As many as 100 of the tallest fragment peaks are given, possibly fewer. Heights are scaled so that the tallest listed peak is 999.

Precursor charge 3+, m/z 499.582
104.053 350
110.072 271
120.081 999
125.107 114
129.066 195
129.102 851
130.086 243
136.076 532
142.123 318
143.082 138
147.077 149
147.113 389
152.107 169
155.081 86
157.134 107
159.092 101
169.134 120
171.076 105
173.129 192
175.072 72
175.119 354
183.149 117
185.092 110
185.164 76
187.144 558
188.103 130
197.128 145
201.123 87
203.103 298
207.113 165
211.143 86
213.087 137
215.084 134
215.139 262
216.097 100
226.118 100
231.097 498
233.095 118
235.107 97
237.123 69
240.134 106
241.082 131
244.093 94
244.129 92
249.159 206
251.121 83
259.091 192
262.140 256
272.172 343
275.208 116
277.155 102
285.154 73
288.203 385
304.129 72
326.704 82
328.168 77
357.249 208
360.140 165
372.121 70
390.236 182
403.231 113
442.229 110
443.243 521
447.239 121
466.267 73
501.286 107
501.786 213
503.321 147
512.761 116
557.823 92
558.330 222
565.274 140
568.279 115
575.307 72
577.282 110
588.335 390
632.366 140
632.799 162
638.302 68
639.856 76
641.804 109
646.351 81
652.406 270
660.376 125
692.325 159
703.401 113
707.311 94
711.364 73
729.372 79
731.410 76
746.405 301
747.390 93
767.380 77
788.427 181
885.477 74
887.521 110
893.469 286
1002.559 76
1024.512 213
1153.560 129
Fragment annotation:
104.05 → imm. M
120.08 → imm. F
129.10 → y1-H2O+
130.09 → y1-NH3+
147.11 → y1+
187.14 → a2+
197.13 → b2-H2O+
215.14 → b2+
244.13 → y2-H2O+
262.14 → y2+
360.14 → internal TEE
390.24 → y3+
447.24 → y7++
503.32 → y4+
512.76 → y8++
568.28 → y9-H2O++
577.28 → y9++
632.37 → y5+
632.80 → y10-H2O++
641.80 → y10++
692.33 → y11++
729.37 → y6-NH3+
746.41 → y6+
893.47 → y7+
1024.51 → y8+
1153.56 → y9+
Candidate peptides:
* LTEEMFNELKDK (secure)
Mods: none | Formula: C65H105N15O23S | Share of listed intensity explained: 37% | Cleavages seen: 11 of 11 | Neutral mass: 1495.724 Da | Stretches of unproven order: none

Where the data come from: Sampled organism(s): Nematostella vectensis. Digestion: trypsin. The instrument in this experiment was Q Exactive; ions were fragmented by HCD.